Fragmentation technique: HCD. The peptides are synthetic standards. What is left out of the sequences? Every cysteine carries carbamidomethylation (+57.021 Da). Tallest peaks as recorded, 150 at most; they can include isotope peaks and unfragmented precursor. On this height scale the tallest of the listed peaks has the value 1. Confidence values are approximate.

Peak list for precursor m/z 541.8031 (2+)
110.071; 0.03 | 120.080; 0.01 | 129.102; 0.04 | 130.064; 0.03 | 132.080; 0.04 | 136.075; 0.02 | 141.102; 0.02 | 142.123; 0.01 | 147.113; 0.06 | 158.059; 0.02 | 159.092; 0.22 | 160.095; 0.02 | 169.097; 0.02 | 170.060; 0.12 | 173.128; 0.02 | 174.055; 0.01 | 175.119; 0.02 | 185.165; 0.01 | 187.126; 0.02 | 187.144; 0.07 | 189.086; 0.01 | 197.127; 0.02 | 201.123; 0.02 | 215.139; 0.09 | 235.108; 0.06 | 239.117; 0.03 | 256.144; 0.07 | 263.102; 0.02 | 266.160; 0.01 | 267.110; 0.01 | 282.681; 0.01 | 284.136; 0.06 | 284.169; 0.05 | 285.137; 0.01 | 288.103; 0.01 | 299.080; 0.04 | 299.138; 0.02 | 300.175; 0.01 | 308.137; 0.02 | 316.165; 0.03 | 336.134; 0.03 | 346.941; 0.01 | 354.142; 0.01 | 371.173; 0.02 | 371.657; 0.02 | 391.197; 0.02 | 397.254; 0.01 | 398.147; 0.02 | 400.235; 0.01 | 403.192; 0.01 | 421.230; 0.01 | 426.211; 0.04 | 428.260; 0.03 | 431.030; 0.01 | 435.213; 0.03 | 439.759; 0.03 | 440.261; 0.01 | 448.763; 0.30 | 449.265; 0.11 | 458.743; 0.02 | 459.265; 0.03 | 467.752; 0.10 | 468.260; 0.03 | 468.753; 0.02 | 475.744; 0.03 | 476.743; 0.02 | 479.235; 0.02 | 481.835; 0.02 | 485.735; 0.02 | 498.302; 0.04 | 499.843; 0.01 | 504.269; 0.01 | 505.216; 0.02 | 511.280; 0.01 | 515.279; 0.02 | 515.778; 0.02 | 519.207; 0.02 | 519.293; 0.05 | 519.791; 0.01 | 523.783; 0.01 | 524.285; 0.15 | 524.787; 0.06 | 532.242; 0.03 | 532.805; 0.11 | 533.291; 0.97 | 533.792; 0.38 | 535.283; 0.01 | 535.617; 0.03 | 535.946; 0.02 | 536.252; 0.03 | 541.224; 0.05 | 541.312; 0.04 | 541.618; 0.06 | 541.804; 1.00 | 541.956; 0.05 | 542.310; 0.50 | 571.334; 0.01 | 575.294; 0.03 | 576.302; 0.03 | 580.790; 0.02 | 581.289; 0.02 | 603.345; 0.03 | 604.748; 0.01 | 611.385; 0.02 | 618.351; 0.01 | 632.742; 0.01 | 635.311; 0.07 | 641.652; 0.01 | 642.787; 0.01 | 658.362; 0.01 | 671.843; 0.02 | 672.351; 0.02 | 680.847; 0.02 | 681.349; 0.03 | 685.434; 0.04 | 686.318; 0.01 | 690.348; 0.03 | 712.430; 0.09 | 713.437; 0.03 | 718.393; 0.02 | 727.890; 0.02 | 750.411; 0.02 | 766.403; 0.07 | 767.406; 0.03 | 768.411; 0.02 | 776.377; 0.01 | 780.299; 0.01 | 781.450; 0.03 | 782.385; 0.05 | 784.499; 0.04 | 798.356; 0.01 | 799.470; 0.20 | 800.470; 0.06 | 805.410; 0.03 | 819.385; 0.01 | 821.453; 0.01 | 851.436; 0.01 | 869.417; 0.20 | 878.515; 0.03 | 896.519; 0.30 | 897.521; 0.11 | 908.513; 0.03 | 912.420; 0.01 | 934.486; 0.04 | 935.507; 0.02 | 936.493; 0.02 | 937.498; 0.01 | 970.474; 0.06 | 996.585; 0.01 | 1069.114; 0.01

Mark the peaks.
y1 +K (147.113); y2 +H (284.169); y3 +I (397.254); y4 +T (498.302); y5 +L (611.385); y6 +T (712.430); y7 +S (799.470); y7^2 (400.235); y8 +P (896.519); y8^2 (448.763); b2 +WP (284.136); b3 +S (371.173); b8 (936.493); y1-H2O (129.102); y2-H2O (266.160); y7-H2O (781.450); y8-H2O (878.515); y8-H2O^2 (439.759); a2 (256.144); parent-H2O^2 (532.805); parent-NH3^2 (533.291); parent^2 (541.804); internal TL-CO (187.144); internal ST (189.086); internal TL-H2O (197.127); internal TL (215.139); imm H (110.071); imm W (159.092); imm W M+1 (160.095); b2 M+1 (285.137); y8-H2O^2 M+1 (440.261); y8^2 M+1 (449.265); parent-NH3^2 M+1 (533.792); parent^2 M+1 (542.310); y6 M+1 (713.437); y7 M+1 (800.470); y8 M+1 (897.521); b8 M+1 (937.498)

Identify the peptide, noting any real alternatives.
* WPSTLTIHK (confidence 0.99)

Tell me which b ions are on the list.
b2, b3 and b8.

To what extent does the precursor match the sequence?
-0.4 ppm, based on a calculated m/z of 541.8033.

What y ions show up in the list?
y1, y2, y3, y4, y5, y6, y7 and y8.